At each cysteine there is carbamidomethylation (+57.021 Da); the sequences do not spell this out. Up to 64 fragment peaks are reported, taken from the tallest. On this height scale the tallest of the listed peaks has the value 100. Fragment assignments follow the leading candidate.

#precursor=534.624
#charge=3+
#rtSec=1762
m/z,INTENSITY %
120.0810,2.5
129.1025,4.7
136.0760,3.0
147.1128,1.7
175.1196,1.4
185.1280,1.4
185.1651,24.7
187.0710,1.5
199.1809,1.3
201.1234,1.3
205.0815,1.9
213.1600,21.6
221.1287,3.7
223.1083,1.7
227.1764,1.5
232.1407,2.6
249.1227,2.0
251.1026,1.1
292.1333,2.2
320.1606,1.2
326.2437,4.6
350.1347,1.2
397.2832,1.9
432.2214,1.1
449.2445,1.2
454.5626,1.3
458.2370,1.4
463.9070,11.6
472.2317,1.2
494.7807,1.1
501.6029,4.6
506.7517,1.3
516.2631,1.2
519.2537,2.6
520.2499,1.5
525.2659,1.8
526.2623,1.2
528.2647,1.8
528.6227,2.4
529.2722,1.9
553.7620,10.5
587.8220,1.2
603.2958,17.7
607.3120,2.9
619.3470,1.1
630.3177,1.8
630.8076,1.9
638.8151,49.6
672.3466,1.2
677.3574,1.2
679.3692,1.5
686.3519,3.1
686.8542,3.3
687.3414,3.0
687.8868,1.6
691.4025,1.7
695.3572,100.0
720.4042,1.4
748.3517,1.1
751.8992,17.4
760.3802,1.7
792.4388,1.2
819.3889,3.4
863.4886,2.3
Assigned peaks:
  136.0760 immonium Y
  175.1196 y1
  185.1280 internal-LA
  185.1651 a2
  187.0710 internal-EG
  199.1809 internal-LL-CO
  213.1600 b2
  227.1764 internal-LL
  232.1407 y2
  326.2437 b3
  397.2832 b4
  432.2214 y4
  463.9070 y12^3
  472.2317 y8^2
  501.6029 y13^3
  519.2537 y5
  528.6227 precursor-H2O^3
  553.7620 y9^2
  603.2958 y10^2
  638.8151 y11^2
  677.3574 b12-NH3^2
  686.3519 y12-H2O^2
  686.8542 y12-H2O^2 isotope
  695.3572 y12^2
  751.8992 y13^2
Possible sequences:
- VLLAVYRMHSAEGR [99%]
PTMs: none
Molecular formula: C70H116N22O19S
Matched intensity: 81%
Cleavages seen: 10 of 13
Measured neutral mass: 1600.850 Da
Residues the ladder does not order: R7-H9, A11-E12

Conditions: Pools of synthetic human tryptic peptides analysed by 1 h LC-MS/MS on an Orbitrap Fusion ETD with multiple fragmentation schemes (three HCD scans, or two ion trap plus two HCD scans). Sample conditions: run type: standard. Fragmentation used: HCD. The sample consists of synthetic peptides.